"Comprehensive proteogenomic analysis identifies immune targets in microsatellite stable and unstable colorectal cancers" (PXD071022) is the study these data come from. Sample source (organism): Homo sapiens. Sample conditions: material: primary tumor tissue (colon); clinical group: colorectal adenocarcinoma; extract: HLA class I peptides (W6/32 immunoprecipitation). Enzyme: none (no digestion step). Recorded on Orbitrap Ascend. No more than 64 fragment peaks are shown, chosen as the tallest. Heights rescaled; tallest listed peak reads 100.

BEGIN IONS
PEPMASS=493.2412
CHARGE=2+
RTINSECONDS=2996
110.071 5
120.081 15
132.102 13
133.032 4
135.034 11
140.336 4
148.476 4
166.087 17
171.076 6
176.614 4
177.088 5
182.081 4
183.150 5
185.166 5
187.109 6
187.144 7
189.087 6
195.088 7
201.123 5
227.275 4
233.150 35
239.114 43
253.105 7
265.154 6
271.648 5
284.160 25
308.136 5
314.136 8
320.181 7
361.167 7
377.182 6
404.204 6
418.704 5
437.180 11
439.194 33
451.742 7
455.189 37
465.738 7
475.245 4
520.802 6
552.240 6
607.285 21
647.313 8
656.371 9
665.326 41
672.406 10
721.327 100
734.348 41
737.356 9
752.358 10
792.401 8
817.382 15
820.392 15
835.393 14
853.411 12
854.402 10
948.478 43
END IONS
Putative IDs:
* THAEPANVF - high
PTMs: none
Error: +1.4 ppm
Share of listed intensity explained: 35%
Bond coverage: 5 of 8
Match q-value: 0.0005
Taxon: Homo sapiens
Precursor neutral mass: 984.468 Da
Annotated peaks:
166.087: y1 +F
265.154: y2 +V
239.114: b2 +TH
439.194: b4 +AE
607.285: b6 +PA
721.327: b7 +N
361.167: b7^2
820.392: b8 +V
792.401: a8
110.071: imm(H)
120.081: imm(F)
Further peaks fit a co-eluting peptide: THSEPLSTI, 2+, precursor 492.75. Ions: y1 132.102, y2 233.150, y3 320.181, b4 455.189, b5 552.240, b6 665.326, b7 752.358